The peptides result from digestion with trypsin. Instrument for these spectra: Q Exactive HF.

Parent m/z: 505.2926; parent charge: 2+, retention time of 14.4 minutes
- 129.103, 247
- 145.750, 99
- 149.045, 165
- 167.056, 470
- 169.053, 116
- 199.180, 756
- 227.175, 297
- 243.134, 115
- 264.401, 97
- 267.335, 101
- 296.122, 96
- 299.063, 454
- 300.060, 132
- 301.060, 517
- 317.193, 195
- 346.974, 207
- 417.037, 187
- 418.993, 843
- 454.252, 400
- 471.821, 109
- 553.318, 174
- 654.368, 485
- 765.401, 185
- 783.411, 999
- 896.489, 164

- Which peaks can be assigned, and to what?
  317.193 → y3
454.252 → y4
553.318 → y5
654.368 → y6
783.411 → y7
896.489 → y8
227.175 → b2
765.401 → y7-H2O
199.180 → a2
243.134 → int IE

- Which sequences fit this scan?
  IIETVHAAR
Probability correct: 0.99